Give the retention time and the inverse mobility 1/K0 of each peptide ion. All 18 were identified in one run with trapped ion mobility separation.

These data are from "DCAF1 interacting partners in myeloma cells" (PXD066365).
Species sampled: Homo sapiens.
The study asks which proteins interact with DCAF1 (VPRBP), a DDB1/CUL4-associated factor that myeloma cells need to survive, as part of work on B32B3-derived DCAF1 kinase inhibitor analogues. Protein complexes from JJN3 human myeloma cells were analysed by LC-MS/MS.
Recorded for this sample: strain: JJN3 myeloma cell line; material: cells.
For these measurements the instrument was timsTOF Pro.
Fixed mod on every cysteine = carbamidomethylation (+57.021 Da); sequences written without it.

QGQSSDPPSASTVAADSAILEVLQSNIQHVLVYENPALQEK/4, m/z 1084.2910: 117.5 min, 1/K0 1.160
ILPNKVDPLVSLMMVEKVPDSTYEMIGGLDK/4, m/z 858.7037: 110.4 min, 1/K0 1.096
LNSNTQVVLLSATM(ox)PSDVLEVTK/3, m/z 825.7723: 97.1 min, 1/K0 0.956
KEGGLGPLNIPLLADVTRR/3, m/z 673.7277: 96.2 min, 1/K0 0.952
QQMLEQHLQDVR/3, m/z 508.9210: 51.8 min, 1/K0 0.816
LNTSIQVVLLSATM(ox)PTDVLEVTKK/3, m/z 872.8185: 103.5 min, 1/K0 1.005
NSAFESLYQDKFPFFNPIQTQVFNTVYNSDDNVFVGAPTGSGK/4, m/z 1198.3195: 114.0 min, 1/K0 1.077
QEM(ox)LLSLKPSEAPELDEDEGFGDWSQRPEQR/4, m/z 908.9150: 92.4 min, 1/K0 1.026
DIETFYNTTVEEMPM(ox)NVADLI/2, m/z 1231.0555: 117.5 min, 1/K0 1.293
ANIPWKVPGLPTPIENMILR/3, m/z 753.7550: 108.5 min, 1/K0 0.915
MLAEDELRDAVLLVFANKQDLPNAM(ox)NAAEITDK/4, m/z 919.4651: 110.5 min, 1/K0 1.082
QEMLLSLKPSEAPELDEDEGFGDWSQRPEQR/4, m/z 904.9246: 95.3 min, 1/K0 1.029
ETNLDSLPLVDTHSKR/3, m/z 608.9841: 61.7 min, 1/K0 0.824
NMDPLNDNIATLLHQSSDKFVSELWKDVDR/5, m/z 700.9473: 111.6 min, 1/K0 0.925
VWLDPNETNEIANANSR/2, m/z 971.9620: 77.6 min, 1/K0 1.127
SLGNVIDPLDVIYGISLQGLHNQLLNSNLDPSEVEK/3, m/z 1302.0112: 117.8 min, 1/K0 1.180
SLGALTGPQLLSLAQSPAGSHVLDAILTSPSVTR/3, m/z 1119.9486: 111.2 min, 1/K0 1.128
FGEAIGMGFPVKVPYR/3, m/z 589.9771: 92.2 min, 1/K0 0.856